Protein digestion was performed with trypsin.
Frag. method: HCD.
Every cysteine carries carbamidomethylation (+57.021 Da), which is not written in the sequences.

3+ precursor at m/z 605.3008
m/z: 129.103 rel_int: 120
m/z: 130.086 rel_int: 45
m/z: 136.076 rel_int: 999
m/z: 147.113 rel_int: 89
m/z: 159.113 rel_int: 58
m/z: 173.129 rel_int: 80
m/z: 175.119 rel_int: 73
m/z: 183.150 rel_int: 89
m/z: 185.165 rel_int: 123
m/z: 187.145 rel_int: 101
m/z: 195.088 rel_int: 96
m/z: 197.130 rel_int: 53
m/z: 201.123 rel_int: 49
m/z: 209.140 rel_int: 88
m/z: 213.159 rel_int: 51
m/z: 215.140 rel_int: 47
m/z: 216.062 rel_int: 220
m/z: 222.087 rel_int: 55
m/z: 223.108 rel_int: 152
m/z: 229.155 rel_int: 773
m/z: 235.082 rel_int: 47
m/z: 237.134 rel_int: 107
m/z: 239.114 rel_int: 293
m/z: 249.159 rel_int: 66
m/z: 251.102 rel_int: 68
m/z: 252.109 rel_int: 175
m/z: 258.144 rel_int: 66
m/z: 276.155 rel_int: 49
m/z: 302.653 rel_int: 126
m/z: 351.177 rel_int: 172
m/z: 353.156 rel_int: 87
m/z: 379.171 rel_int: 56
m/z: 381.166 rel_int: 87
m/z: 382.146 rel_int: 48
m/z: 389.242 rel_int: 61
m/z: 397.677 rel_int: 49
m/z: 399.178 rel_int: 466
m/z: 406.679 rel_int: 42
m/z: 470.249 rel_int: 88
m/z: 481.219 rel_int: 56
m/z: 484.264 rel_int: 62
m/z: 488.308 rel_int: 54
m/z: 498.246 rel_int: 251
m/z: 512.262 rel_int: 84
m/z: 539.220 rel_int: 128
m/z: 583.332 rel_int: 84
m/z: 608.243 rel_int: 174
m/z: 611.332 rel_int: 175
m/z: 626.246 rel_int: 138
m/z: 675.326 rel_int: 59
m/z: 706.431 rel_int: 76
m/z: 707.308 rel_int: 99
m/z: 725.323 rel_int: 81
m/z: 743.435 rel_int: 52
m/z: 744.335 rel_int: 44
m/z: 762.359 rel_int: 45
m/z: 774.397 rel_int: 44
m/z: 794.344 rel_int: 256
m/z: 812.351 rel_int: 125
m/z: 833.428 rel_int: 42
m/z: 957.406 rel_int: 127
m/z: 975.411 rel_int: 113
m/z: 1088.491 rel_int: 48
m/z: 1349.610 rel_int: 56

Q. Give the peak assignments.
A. 229.16 -> y2 +PL, 239.11 -> b2 +TH, 353.16 -> b3 +N, 539.22 -> b5 +GE, 626.25 -> b6 +S, 725.32 -> b7 +V, 812.35 -> b8 +S, 406.68 -> b8(2+), 975.41 -> b9 +Y, 1088.49 -> b10 +L, 1349.61 -> b12 +FN, 608.24 -> b6-H2O, 707.31 -> b7-H2O, 794.34 -> b8-H2O, 397.68 -> b8-H2O(2+), 957.41 -> b9-H2O, 197.13 -> internal VP, 209.14 -> internal HV-CO, 223.11 -> internal SY-CO, 237.13 -> internal HV, 251.10 -> internal SY, 252.11 -> internal HN, 351.18 -> internal NHV, 399.18 -> internal FNH, 498.25 -> internal FNHV, 512.26 -> internal LFNH, 136.08 -> Imm-Y

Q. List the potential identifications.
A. THNGESVSYLFNHVPL [0.99]